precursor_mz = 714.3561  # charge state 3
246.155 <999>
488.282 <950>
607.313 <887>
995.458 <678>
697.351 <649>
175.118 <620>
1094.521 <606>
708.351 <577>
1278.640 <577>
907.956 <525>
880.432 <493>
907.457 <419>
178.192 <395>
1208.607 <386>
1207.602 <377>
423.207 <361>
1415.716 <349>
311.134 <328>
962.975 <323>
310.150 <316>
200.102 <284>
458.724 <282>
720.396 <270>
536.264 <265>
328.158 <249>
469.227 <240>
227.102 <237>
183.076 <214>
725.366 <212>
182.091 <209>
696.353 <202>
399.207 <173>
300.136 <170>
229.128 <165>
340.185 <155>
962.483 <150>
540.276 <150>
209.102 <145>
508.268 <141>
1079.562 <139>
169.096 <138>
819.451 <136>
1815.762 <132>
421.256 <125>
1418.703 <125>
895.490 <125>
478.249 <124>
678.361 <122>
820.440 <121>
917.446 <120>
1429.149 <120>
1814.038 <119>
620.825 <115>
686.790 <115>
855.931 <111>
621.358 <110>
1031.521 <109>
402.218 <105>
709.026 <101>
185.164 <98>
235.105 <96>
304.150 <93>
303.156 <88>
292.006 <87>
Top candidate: QAQPAMVHALVDC(+57.02)LGEFVR (high)
Error: -4.3 ppm | From protein: Bcl-2-related ovarian killer protein (BOK, Q9UMX3) | Location: 140-158
Matched peaks: 607.313 y5 | 995.458 y8 | 175.118 y1 | 1094.521 y9 | 708.351 y12²⁺ | 1278.640 y11 | 907.956 y16²⁺ iso1 | 880.432 y7 | 907.457 y16²⁺ | 1208.607 y10 iso1 | 1207.602 y10 | 423.207 b8-H2O²⁺ | 1415.716 y12 | 311.134 b3-NH3 | 962.975 y17-NH3²⁺ | 310.150 b3-H2O | 200.102 b2 | 458.724 b9-H2O²⁺ | 720.396 y6 | 536.264 int(PAMVH) | 328.158 b3 | 183.076 b2-NH3 | 182.091 b2-H2O | 300.136 int(PAM) | 962.483 y17-H2O²⁺ | 209.102 int(HA) | 169.096 int(PA) | 421.256 y3

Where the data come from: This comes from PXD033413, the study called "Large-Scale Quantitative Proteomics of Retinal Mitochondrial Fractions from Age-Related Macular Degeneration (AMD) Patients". Sampled organism(s): Homo sapiens. Digestion protease: trypsin. MS/MS acquired on Orbitrap Fusion Lumos.